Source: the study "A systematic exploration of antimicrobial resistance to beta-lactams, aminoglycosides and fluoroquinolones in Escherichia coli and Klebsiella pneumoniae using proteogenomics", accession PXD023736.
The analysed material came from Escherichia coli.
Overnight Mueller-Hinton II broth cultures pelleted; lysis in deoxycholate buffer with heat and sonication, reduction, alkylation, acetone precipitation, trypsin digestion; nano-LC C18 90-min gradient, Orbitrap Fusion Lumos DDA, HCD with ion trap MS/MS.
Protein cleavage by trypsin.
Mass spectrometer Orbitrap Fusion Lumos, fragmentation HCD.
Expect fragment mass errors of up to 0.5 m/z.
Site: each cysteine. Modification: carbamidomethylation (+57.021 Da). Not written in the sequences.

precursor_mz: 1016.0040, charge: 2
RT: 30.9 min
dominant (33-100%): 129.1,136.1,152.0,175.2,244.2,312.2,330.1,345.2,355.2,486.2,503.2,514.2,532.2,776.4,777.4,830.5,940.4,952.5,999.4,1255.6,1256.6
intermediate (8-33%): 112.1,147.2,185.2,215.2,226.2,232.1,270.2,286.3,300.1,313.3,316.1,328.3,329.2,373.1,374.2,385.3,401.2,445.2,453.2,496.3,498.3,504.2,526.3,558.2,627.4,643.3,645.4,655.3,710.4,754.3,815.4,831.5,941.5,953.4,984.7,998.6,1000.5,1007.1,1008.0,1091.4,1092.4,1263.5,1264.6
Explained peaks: y1 +R (175.2); y2 +G (232.1); y3 +L (345.2); y7 (776.4); y10 +SLD (1091.4); y12 +GD (1263.5); y13++ +R (710.4); b3 +LVG (270.2); b10 (940.4); b11++ +S (514.2); b13 +LD (1255.6); y2-NH3 (215.2); y3-NH3 (328.3); a2 (185.2); parent-H2O++ (1007.1); y7 13C (777.4); b10 13C (941.5); y12 13C (1264.6)
Candidate: LVGAAAERGDSLDACAELGR [90%]
PTMs: only the fixed ones | Error: +4.1 ppm | Bond coverage: 9 of 19